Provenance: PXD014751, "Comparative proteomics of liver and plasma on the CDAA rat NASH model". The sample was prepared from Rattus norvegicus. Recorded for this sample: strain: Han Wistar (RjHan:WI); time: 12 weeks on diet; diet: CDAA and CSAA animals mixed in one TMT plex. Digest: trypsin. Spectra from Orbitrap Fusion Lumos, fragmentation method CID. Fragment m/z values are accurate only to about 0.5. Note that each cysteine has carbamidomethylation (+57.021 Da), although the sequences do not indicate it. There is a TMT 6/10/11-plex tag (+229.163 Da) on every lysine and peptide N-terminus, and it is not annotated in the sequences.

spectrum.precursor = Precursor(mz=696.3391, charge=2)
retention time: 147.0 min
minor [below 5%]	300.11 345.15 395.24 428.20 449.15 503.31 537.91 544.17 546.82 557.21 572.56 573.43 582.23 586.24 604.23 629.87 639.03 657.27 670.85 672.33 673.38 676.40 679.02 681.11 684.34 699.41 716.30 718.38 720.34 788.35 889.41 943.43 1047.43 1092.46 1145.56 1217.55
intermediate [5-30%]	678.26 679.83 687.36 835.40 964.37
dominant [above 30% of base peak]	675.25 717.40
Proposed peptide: N(deam)SATIPESDDL, 0.99
Modified residues: deamidation on N1
Chemical formula: C55[13C]4H95N12[15N]O25
Theoretical neutral mass: 1390.6667 Da
Precursor error: -2.2 ppm
Bonds covered: 5 of 10
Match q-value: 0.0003
Observed mass: 1390.664 Da
Residues the ladder does not order: N1-A3, P6-E7, S8-D9, D10-L11
Fragment matches: 449.15 [y4] | 503.31 [b3] | 604.23 [b4] | 657.27 [y6-H2O] | 675.25 [y6] | 676.40 [y6 13C] | 687.36 [p-H2O^2+] | 699.41 [b5-H2O] | 717.40 [b5] | 718.38 [b5 13C] | 889.41 [y8] | 943.43 [b7] | 1145.56 [b9]